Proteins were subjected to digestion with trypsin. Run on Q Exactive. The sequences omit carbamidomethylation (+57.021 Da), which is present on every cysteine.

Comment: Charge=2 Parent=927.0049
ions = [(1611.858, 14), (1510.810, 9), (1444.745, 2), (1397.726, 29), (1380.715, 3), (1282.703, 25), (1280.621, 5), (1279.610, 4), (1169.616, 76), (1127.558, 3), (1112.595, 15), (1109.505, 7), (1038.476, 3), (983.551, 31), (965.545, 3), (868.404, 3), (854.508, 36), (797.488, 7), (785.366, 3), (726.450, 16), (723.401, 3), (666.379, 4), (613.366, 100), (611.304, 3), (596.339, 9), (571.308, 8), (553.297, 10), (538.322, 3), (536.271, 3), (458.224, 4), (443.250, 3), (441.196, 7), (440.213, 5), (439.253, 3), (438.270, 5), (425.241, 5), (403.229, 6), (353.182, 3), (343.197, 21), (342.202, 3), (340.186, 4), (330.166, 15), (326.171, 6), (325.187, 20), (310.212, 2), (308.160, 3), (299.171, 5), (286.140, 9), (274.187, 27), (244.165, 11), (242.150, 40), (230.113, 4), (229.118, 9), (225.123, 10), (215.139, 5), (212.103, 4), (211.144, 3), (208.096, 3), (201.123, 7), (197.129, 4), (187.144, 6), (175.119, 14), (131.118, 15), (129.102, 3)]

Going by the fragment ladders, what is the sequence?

Given a precursor m/z of 927.0049 and a charge of 2+, the neutral mass equals 1851.995 Da.

y ions in order from the C-terminus, measured from water plus a proton (19.018):
y1 175.119: +156.101 = R
y2 274.187: +99.068 = V
y3 403.229: +129.042 = E
y5 613.366: +210.137 = a mass that would fit L/I + P
y6 726.450: +113.084 = L/I
y7 797.488: +71.038 = A
y8 854.508: +57.020 = G
y9 983.551: +129.043 = E
y10 1112.595: +129.044 = E
y11 1169.616: +57.021 = G
y12 1282.703: +113.087 = L/I
y13 1397.726: +115.023 = D
y14 1510.810: +113.084 = L/I
y15 1611.858: +101.048 = T
End of the y ladder to MH+: 241.14 = a mass that would fit L/I + Q

b ions: N-terminus first, starting mass one proton (1.007):
b2 242.150: +241.143 = a mass that would fit L/I + Q
b3 343.197: +101.047 = T
b5 571.308: +228.111 = a mass that would fit D + L/I, or E + V, or M + P
b? 1127.558: +556.250 = an unread stretch

Combined: <241.143>TLDLGEEGAL<210.137>EVR. These steps give only the mass of each gap. Mass does not tell L from I, so L stands for either.

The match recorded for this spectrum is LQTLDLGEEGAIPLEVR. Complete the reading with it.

- LQ: calculated 241.143, observed 241.143
- PL: calculated 210.137, observed 210.137
Whole peptide: calculated 1851.994 Da, measured 1851.995.

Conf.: near certain
Peak labels: y1 = 175.12; int TL-CO = 187.14; int TL-H2O = 197.13; int LD-CO = 201.12; int IP = 211.14; int QT-H2O = 212.10; int TL = 215.14; b2-NH3 = 225.12; int LD = 229.12; int QT = 230.11; b2 = 242.15; y2 = 274.19; int DLG = 286.14; b3-H2O = 325.19; b3-NH3 = 326.17; int TLD = 330.17; int PLE = 340.19; int LDL = 342.20; b3 = 343.20; y3 = 403.23; b4-H2O = 438.27; b4-NH3 = 439.25; int TLDL = 443.25; int QTLD = 458.22; b5-H2O = 553.30; b5 = 571.31; y5-NH3 = 596.34; y5 = 613.37; b6-H2O = 666.38; b7-H2O = 723.40; y6 = 726.45; y7 = 797.49; y8 = 854.51; y9-H2O = 965.55; y9 = 983.55; y10 = 1112.60; b11 = 1127.56; y11 = 1169.62; y12 = 1282.70; y13 = 1397.73; y14 = 1510.81; y15 = 1611.86